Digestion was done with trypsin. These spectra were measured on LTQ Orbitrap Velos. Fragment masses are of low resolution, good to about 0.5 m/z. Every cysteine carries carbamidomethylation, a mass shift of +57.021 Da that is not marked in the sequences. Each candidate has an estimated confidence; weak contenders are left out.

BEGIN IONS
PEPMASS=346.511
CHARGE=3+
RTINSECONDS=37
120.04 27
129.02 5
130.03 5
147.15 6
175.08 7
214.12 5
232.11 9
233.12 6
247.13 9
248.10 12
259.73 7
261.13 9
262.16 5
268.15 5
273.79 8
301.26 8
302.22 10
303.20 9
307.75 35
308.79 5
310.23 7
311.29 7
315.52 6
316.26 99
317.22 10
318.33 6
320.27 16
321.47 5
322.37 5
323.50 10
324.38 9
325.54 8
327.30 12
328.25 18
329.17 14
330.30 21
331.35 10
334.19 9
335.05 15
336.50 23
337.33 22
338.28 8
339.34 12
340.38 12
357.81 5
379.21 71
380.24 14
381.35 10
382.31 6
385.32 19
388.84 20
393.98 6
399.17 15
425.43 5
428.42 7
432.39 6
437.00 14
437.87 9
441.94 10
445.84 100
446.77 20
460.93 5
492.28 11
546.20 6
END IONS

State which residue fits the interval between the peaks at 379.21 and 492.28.
It works out to 113.07, which fits leucine or isoleucine (L/I) (residue mass 113.08).

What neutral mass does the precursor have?
Applying (m/z − 1.00728) × 3 yields 1036.511 Da.

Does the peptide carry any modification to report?
No, there is none to report.

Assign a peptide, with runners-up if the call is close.
* FNHFIMTK, probability 99%

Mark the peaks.
147.15 is y1; 248.10 is y2; 379.21 is y3; 492.28 is y4; 320.27 is y5(2+); 388.84 is y6(2+); 445.84 is y7(2+); 399.17 is b3; 546.20 is b4; 273.79 is b4(2+); 330.30 is b5(2+); 120.04 is immonium F; 380.24 is y3+i

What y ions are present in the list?
y1, y2, y3, y4, y5, y6 and y7.